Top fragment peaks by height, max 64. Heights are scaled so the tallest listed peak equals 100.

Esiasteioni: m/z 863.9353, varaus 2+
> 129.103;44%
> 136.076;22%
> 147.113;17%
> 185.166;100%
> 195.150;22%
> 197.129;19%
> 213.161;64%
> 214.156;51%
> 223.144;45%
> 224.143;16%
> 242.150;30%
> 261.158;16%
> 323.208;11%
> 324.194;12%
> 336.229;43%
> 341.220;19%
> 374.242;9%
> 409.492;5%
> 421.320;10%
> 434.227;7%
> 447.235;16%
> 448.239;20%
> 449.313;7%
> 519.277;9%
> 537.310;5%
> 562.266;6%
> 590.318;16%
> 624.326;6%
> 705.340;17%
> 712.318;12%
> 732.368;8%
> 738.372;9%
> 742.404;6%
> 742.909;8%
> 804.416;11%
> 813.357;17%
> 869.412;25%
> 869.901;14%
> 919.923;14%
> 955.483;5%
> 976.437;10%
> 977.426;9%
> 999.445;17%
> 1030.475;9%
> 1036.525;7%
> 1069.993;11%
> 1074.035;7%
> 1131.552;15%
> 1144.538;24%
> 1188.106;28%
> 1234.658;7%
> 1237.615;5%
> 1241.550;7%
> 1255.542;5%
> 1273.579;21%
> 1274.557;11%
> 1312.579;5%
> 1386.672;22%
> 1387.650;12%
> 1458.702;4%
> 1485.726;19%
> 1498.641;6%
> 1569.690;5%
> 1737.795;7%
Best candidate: QIVLENYENSYLNK (confidence 99%)
Mods: none; Calculated monoisotopic mass: 1725.8574 Da; Bond coverage: 11 of 13; Protein: Nucleolar complex protein 2, putative (PF3D7_1340300, Q8IDT3); Residues: 834-847; Order not fixed by the main ion series: Q1-I2, Y7-E8
Labelled peaks:
> 129.103;44% (y1-18)
> 136.076;22% (immonium Y)
> 147.113;17% (y1)
> 185.166;100% (?)
> 195.150;22% (?)
> 197.129;19% (?)
> 213.161;64% (?)
> 214.156;51% (a2)
> 223.144;45% (?)
> 224.143;16% (b2-18)
> 242.150;30% (b2)
> 261.158;16% (y2)
> 323.208;11% (b3-18)
> 324.194;12% (b3-17)
> 336.229;43% (?)
> 341.220;19% (b3)
> 374.242;9% (y3)
> 409.492;5% (?)
> 421.320;10% (?)
> 434.227;7% (?)
> 447.235;16% (?)
> 448.239;20% (?)
> 449.313;7% (?)
> 519.277;9% (?)
> 537.310;5% (y4)
> 562.266;6% (?)
> 590.318;16% (?)
> 624.326;6% (y5)
> 705.340;17% (?)
> 712.318;12% (?)
> 732.368;8% (?)
> 738.372;9% (y6)
> 742.404;6% (?)
> 742.909;8% (?)
> 804.416;11% (?)
> 813.357;17% (?)
> 869.412;25% (?)
> 869.901;14% (?)
> 919.923;14% (?)
> 955.483;5% (?)
> 976.437;10% (?)
> 977.426;9% (?)
> 999.445;17% (?)
> 1030.475;9% (y8)
> 1036.525;7% (?)
> 1069.993;11% (?)
> 1074.035;7% (?)
> 1131.552;15% (?)
> 1144.538;24% (y9)
> 1188.106;28% (?)
> 1234.658;7% (?)
> 1237.615;5% (?)
> 1241.550;7% (?)
> 1255.542;5% (y10-18)
> 1273.579;21% (y10)
> 1274.557;11% (?)
> 1312.579;5% (?)
> 1386.672;22% (y11)
> 1387.650;12% (?)
> 1458.702;4% (?)
> 1485.726;19% (y12)
> 1498.641;6% (?)
> 1569.690;5% (?)
> 1737.795;7% (?)

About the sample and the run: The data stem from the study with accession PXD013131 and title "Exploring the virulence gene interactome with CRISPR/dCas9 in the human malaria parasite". The sample derives from Plasmodium falciparum 3D7. The sample: strain: 3D7. Digestion was done with trypsin. Spectra from Q Exactive HF-X, fragmentation method HCD.